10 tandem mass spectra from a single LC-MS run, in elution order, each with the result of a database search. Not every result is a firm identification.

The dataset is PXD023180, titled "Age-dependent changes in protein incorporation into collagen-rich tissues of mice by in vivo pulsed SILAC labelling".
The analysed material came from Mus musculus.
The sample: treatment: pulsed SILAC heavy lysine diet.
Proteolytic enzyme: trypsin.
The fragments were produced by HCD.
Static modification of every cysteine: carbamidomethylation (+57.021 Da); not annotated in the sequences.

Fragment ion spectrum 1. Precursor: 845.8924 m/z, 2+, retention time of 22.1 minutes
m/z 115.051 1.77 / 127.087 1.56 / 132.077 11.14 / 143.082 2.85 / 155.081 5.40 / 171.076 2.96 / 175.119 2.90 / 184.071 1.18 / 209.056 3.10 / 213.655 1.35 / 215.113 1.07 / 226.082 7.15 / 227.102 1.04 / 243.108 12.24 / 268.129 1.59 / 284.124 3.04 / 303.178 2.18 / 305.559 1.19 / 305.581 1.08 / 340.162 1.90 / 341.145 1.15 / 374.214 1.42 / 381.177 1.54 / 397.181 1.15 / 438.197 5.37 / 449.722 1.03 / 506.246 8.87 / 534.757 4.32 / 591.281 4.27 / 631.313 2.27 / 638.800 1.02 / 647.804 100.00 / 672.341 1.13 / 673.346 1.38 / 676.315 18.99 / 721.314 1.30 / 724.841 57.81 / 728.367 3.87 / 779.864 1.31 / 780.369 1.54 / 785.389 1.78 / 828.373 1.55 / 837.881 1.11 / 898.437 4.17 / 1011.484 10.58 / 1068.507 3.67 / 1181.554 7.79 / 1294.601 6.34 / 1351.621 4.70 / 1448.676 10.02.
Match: NQPGP[Oxidation]P[Oxidation]GP[Oxidation]P[Oxidation]GPP[Oxidation]GSAGAR (prob. 75%)
Labelled peaks: 127.087 is int(PG-CO); 143.082 is int(GP[Oxidation]-CO); 155.081 is int(PG); 171.076 is int(GP[Oxidation]); 175.119 is y1; 215.113 is a2; 226.082 is b2-NH3; 227.102 is int(P[Oxidation]P[Oxidation]); 243.108 is b2; 268.129 is int(PGP[Oxidation]); 284.124 is int(GP[Oxidation]P[Oxidation]); 303.178 is y3; 340.162 is b3; 341.145 is int(GP[Oxidation]P[Oxidation]G); 374.214 is y4; 381.177 is int(PGP[Oxidation]P[Oxidation]); 397.181 is b4; 438.197 is int(PGP[Oxidation]P[Oxidation]G); 449.722 is y10 2+; 506.246 is y11 2+; 534.757 is y12 2+; 591.281 is y13 2+; 631.313 is y7; 638.800 is y14-H2O 2+; 647.804 is y14 2+; 676.315 is y15 2+; 724.841 is y16 2+; 728.367 is y8; 779.864 is y17-H2O 2+; 780.369 is y17-H2O 2+ M+1; 785.389 is y9; 898.437 is y10; 1011.484 is y11; 1068.507 is y12; 1181.554 is y13; 1294.601 is y14; 1351.621 is y15; 1448.676 is y16

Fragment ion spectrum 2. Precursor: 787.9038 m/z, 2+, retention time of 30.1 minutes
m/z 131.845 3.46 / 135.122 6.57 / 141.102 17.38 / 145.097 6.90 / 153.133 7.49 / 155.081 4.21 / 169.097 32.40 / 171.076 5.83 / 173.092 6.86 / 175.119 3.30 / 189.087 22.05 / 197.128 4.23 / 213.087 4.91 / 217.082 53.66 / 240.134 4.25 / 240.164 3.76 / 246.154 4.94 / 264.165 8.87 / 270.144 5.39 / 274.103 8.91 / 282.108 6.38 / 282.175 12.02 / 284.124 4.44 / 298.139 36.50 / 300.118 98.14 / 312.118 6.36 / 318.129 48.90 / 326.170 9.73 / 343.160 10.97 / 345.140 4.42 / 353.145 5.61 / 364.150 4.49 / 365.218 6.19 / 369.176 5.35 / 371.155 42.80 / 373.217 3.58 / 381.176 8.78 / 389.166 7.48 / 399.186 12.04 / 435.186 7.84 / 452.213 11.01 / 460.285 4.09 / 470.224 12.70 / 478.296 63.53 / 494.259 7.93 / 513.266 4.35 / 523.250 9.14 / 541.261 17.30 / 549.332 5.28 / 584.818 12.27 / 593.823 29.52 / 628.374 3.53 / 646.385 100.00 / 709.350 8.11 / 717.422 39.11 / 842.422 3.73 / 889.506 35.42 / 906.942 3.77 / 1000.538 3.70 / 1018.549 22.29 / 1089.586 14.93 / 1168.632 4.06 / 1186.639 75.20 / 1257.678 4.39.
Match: SETAPAETAAPAPVEK[Label:13C(6)] (prob. 99%)
Chemical formula: C61[13C]6H109N17O26 | Cleavages seen: 12 of 15 | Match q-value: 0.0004 | Residues the ladder does not order: S1-E2, T8-A9, P13-V14
Labelled peaks: 135.122 is y1-H2O; 141.102 is int(AP-CO); 145.097 is int(TA-CO); 153.133 is y1; 155.081 is int(TA-H2O); 169.097 is int(AP); 173.092 is int(TA); 189.087 is a2; 197.128 is int(PV); 217.082 is b2; 240.134 is int(APA); 264.165 is y2-H2O; 270.144 is int(TAP); 282.175 is y2; 298.139 is int(PAE); 300.118 is b3-H2O; 318.129 is b3; 326.170 is int(PVE); 365.218 is int(PAPV); 369.176 is int(APAE); 371.155 is b4-H2O; 389.166 is b4; 399.186 is int(ETAP); 460.285 is y4-H2O; 470.224 is int(PAETA); 478.296 is y4; 494.259 is int(PAPVE); 541.261 is int(PAETAA); 549.332 is y5; 584.818 is y12-H2O 2+; 593.823 is y12 2+; 628.374 is y6-H2O; 646.385 is y6; 717.422 is y7; 889.506 is y9; 1000.538 is y10-H2O; 1018.549 is y10; 1089.586 is y11; 1168.632 is y12-H2O; 1186.639 is y12; 1257.678 is y13

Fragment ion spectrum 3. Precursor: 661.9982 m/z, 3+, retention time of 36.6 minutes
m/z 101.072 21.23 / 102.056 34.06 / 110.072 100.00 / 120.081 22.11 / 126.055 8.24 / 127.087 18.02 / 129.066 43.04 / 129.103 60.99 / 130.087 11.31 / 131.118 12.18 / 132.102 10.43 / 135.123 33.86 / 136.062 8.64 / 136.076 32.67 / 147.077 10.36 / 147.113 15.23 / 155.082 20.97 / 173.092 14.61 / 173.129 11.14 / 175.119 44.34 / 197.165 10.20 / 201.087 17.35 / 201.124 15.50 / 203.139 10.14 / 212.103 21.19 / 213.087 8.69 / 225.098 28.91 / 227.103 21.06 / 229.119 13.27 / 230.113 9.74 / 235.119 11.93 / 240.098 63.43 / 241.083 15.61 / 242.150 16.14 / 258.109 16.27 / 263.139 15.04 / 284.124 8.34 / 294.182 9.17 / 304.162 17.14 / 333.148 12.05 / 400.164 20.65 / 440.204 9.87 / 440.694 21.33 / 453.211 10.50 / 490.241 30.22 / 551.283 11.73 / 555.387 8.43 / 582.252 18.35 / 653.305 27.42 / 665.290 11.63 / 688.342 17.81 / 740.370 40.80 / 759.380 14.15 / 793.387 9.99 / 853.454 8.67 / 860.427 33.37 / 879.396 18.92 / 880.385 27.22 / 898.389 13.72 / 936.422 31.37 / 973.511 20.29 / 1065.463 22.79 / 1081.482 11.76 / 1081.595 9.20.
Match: HSVEETQSLLTAHEQFK (prob. 99%)
Chemical formula: C86H134N24O30 | Cleavages seen: 11 of 16 | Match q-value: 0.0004 | Residues the ladder does not order: H1-S2, V3-E4, T6-S8, E14-Q15
Labelled peaks: 101.072 is immonium Q; 102.056 is immonium E; 110.072 is immonium H; 120.081 is immonium F; 129.103 is y1-H2O; 130.087 is y1-NH3; 147.113 is y1; 225.098 is b2; 294.182 is y2; 333.148 is b6-H2O 2+; 440.694 is b8-H2O 2+; 453.211 is b4; 551.283 is y4; 582.252 is b5; 665.290 is b6-H2O; 688.342 is y5; 759.380 is y6; 860.427 is y7; 880.385 is b8-H2O; 898.389 is b8; 973.511 is y8

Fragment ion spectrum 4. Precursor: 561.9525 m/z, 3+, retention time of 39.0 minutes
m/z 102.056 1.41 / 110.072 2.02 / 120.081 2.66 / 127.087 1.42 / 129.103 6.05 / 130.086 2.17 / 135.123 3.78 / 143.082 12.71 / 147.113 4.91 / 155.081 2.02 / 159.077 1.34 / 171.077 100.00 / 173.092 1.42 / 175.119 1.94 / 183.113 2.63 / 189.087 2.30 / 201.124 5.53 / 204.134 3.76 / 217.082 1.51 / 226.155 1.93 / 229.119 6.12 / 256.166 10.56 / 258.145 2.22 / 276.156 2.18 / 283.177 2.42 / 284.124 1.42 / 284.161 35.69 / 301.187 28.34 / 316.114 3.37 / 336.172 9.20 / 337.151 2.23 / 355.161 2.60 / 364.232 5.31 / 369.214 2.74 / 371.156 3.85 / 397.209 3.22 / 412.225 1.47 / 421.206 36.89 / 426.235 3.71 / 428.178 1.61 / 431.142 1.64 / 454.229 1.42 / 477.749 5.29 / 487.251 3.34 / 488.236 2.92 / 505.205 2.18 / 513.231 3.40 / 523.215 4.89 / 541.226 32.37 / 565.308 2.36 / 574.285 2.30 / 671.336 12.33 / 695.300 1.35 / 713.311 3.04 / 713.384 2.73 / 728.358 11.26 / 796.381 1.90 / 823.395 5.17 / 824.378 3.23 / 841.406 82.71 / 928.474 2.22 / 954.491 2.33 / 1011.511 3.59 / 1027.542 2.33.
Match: LDAEDIVNTPKPDEK (prob. 90%)
Chemical formula: C72H118N18O28 | Cleavages seen: 7 of 14 | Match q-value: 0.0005 | Residues the ladder does not order: L1-D2, A3-I6, N8-T9, P10-K11, P12-D13
Labelled peaks: 102.056 is immonium E; 129.103 is y1-H2O; 130.086 is y1-NH3; 147.113 is y1; 201.124 is a2; 229.119 is b2; 258.145 is y2-H2O; 276.156 is y2; 488.236 is y4; 713.384 is y6; 928.474 is y8; 1027.542 is y9

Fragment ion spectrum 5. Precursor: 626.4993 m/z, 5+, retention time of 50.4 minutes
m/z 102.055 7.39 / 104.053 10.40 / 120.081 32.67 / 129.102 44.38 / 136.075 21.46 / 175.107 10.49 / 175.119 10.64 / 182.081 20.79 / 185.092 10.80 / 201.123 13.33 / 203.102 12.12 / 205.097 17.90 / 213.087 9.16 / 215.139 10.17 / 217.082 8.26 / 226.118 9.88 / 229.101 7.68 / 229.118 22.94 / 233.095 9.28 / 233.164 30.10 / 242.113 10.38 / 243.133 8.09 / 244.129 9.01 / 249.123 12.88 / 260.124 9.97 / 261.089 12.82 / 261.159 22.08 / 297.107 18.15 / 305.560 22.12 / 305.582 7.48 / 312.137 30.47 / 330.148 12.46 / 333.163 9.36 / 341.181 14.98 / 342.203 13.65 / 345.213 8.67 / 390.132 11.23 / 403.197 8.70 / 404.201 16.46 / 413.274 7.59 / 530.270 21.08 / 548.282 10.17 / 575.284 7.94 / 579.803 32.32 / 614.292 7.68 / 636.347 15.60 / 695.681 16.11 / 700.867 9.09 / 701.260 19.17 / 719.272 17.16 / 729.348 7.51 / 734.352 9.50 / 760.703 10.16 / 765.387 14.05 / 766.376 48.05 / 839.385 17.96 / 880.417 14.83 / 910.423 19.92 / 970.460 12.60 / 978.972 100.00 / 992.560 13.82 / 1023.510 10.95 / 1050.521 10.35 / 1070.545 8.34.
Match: MEEPMTIPDKPNSEEEIVSFVEEHRR (prob. 90%)
Chemical formula: C133H210N36O47S2 | Cleavages seen: 12 of 25 | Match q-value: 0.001 | Residues the ladder does not order: M1-E2, P4-T6, P8-D9, P11-E14, S19-R25
Labelled peaks: 102.055 is immonium E; 104.053 is immonium M; 120.081 is immonium F; 175.119 is y1; 233.095 is a2; 261.089 is b2; 312.137 is int(PMT-H2O); 330.148 is int(PMT); 341.181 is int(PDK); 342.203 is int(EIV); 390.132 is b3; 530.270 is y8 2+; 579.803 is y9 2+; 636.347 is y10 2+; 695.681 is y17 3+; 700.867 is y11 2+; 701.260 is b6-H2O; 719.272 is b6; 765.387 is y12 2+; 766.376 is y19 3+; 970.460 is y16-NH3 2+; 978.972 is y16 2+

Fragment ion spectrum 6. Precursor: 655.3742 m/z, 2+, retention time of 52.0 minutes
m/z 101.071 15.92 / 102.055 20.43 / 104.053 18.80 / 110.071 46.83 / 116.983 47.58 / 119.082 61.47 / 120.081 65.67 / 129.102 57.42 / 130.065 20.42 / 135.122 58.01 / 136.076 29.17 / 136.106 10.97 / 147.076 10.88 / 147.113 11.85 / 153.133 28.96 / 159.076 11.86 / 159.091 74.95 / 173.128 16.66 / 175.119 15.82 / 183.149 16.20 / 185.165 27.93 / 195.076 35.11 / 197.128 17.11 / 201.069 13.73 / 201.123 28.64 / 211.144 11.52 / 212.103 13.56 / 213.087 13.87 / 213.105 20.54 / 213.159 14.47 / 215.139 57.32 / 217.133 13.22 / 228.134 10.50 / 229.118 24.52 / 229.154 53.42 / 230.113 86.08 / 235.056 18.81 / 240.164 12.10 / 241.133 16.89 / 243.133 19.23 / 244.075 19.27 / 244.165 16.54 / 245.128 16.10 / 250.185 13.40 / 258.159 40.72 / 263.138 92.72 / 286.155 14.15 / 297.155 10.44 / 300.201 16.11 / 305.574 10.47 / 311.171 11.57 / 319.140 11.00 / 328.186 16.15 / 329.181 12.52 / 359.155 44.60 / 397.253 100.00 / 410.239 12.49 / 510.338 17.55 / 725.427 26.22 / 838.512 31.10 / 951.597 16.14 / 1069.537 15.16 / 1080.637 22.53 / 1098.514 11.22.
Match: TQEILSQLPFK[Label:13C(6)] (prob. 99%)
Chemical formula: C54[13C]6H98N14O18 | Cleavages seen: 8 of 10 | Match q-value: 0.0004 | Residues the ladder does not order: T1-Q2, S6-Q7
Labelled peaks: 101.071 is immonium Q; 102.055 is immonium E; 120.081 is immonium F; 135.122 is y1-H2O; 136.106 is y1-NH3; 153.133 is y1; 212.103 is b2-H2O; 213.087 is b2-NH3; 230.113 is b2; 300.201 is y2; 311.171 is int(LSQ-H2O); 329.181 is int(LSQ); 359.155 is b3; 397.253 is y3; 510.338 is y4; 725.427 is y6; 838.512 is y7; 951.597 is y8; 1080.637 is y9

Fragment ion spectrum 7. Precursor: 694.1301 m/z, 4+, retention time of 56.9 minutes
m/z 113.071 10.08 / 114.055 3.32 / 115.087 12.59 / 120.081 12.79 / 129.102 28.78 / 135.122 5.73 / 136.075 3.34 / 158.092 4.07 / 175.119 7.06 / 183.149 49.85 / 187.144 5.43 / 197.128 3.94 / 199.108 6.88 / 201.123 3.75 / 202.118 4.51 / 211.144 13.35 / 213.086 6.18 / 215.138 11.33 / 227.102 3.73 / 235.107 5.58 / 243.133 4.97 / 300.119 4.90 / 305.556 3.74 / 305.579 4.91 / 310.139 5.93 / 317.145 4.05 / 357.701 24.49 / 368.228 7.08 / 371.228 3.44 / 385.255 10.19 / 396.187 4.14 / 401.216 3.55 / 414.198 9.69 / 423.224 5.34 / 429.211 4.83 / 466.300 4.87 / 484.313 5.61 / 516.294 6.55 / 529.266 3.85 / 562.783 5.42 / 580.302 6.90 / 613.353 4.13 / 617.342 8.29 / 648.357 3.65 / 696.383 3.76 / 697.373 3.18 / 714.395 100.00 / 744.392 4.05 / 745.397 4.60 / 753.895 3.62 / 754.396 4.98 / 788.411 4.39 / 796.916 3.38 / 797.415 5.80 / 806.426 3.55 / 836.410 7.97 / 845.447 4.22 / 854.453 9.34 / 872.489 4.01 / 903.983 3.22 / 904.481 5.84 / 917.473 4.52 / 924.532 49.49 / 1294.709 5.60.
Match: EIKLEMKPPDIPDSRVPIPTMPIR with an M+1 precursor (prob. 90%)
Chemical formula: C124H210N32O35S2 | Cleavages seen: 16 of 23 | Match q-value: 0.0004 | Residues the ladder does not order: E1-I2, P8-I11, R15-V16, P17-I18, P22-I23
Labelled peaks: 158.092 is y1-NH3; 175.119 is y1; 183.149 is int(IP-CO); 197.128 is int(VP); 199.108 is int(PT); 211.144 is int(IP); 213.086 is int(PD); 215.138 is a2; 243.133 is b2; 300.119 is int(PDS); 310.139 is int(PPD); 357.701 is y6 2+; 368.228 is y3-NH3; 371.228 is b3; 385.255 is y3; 423.224 is int(PPDI); 466.300 is b4-H2O; 484.313 is b4; 516.294 is y4; 613.353 is b5; 617.342 is y5; 696.383 is b12 2+; 697.373 is y6-NH3; 714.395 is y6; 744.392 is b6; 745.397 is b6 M+1; 753.895 is b13 2+; 754.396 is b13 2+ M+1; 788.411 is b14-H2O 2+; 797.415 is b14 2+; 845.447 is y15-NH3 2+; 872.489 is b7; 924.532 is y8; 1294.709 is b11

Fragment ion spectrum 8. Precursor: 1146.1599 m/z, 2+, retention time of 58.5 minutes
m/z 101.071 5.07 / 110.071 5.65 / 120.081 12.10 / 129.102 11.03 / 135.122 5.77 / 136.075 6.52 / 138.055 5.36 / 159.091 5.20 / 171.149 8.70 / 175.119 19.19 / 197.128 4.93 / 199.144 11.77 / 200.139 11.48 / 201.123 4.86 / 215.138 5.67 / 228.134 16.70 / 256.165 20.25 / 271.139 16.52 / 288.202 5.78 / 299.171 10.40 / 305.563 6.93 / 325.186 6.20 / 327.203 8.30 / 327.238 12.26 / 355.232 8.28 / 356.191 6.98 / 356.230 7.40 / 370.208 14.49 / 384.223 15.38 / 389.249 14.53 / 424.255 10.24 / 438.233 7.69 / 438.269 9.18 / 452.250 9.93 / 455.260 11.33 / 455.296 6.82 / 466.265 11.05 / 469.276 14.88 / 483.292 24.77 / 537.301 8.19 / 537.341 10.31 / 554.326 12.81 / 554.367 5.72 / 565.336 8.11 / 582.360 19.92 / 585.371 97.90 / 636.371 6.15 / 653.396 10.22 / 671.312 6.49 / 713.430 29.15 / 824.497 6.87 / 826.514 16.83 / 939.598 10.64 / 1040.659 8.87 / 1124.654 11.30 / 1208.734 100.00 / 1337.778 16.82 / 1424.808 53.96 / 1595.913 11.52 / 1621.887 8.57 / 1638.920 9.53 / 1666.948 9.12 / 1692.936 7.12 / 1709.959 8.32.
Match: VVGVNIAGRSEPATLLQPVTIR with an M+1 precursor (prob. 90%)
Chemical formula: C101H176N30O30 | Cleavages seen: 16 of 21 | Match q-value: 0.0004 | Residues the ladder does not order: G8-R9, P12-T14, P18-V19
Labelled peaks: 101.071 is immonium Q; 171.149 is a2; 175.119 is y1; 197.128 is int(PV); 199.144 is b2; 200.139 is int(NI-CO); 201.123 is int(VT); 215.138 is int(TL); 228.134 is int(NI); 256.165 is b3; 271.139 is int(GVN); 288.202 is y2; 299.171 is int(NIA); 325.186 is int(QPV); 327.203 is int(VNI); 327.238 is a4; 355.232 is b4; 356.191 is int(NIAG); 370.208 is int(VGVN); 384.223 is int(GVNI); 389.249 is y3; 438.269 is int(LQPV); 452.250 is b5-NH3; 469.276 is b5; 554.367 is a6; 565.336 is b6-NH3; 582.360 is b6; 585.371 is y5; 636.371 is b7-NH3; 653.396 is b7; 713.430 is y6; 826.514 is y7; 939.598 is y8; 1208.734 is y11; 1337.778 is y12; 1424.808 is y13

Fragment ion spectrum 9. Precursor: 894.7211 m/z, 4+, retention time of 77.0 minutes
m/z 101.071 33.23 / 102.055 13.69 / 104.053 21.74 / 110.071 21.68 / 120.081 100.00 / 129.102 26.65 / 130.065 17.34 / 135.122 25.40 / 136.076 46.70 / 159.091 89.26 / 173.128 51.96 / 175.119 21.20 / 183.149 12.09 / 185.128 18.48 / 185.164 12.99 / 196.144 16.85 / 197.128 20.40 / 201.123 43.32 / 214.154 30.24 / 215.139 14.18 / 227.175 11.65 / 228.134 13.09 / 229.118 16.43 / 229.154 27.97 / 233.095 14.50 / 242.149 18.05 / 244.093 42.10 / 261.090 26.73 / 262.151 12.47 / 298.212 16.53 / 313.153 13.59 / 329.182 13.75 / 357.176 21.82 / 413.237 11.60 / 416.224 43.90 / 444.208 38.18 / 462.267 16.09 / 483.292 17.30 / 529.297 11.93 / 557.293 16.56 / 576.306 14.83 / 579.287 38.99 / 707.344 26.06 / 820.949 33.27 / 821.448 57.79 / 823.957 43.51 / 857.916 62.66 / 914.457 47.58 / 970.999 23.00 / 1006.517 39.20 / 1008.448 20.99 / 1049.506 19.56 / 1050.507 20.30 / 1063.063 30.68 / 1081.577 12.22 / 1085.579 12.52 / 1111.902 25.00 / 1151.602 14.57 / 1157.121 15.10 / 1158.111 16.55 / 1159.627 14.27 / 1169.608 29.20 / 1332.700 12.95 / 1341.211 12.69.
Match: QIFIQSVIRFLRQYNFDGLNLDWQYPGSR with an M+2 precursor (prob. 85%)
Chemical formula: C166H245N45O44 | Cleavages seen: 8 of 28 | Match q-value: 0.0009 | Residues the ladder does not order: Q1-I2, F3-L21, P26-G27
Labelled peaks: 101.071 is a1; 120.081 is immonium F; 136.076 is immonium Y; 159.091 is immonium W; 175.119 is y1; 214.154 is a2; 242.149 is b2; 262.151 is y2; 329.182 is int(IQS); 416.224 is y4; 579.287 is y5; 707.344 is y6; 1008.448 is y8; 1332.700 is b22-NH3 2+; 1341.211 is b22 2+

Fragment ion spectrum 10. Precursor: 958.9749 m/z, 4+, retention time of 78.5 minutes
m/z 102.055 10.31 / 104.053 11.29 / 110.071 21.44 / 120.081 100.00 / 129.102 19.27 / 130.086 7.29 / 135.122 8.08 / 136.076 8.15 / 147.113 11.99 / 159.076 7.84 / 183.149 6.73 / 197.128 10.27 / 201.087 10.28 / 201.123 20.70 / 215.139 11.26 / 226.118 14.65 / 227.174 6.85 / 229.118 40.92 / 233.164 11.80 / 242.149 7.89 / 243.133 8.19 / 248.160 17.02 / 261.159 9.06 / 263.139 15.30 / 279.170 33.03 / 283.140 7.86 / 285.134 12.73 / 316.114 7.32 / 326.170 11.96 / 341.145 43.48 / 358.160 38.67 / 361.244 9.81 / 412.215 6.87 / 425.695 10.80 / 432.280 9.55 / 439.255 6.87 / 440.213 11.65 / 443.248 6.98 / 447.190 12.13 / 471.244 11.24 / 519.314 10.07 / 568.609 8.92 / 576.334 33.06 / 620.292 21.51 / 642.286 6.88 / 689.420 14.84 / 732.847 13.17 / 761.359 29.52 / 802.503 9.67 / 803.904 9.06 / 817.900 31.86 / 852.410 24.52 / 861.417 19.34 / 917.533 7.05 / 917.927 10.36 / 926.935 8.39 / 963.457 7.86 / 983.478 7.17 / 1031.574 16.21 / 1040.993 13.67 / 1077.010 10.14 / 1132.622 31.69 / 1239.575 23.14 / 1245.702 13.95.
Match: HFEIDAHIFEPQGISMLDAEASFITNDLLGSALTK with an M+2 precursor (prob. 90%)
Chemical formula: C172H264N42O55S | Cleavages seen: 24 of 34 | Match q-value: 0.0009 | Residues the ladder does not order: H1-F2, E3-D5, A6-H7, F9-E10, P11-Q12, A19-F23
Labelled peaks: 102.055 is immonium E; 104.053 is immonium M; 110.071 is immonium H; 120.081 is immonium F; 129.102 is y1-H2O; 130.086 is y1-NH3; 147.113 is y1; 159.076 is int(AS); 197.128 is int(IT-H2O); 201.087 is int(AE); 201.123 is int(IS); 215.139 is int(IT); 226.118 is int(PQ); 227.174 is int(LL); 229.118 is int(ID); 233.164 is int(IF-CO); 243.133 is int(EI); 248.160 is y2; 261.159 is int(IF); 283.140 is int(PQG); 285.134 is b2; 316.114 is int(DAE); 358.160 is int(EID); 361.244 is y3; 425.695 is b7 2+; 432.280 is y4; 447.190 is int(SMLD); 519.314 is y5; 576.334 is y6; 620.292 is b10 2+; 642.286 is b5; 689.420 is y7; 732.847 is b12 2+; 761.359 is b13 2+; 802.503 is y8; 817.900 is b14 2+; 852.410 is b15-H2O 2+; 861.417 is b15 2+; 917.533 is y9; 917.927 is b16-H2O 2+; 926.935 is b16 2+; 963.457 is b8; 983.478 is b17 2+; 1031.574 is y10; 1040.993 is b18 2+; 1132.622 is y11; 1239.575 is b10; 1245.702 is y12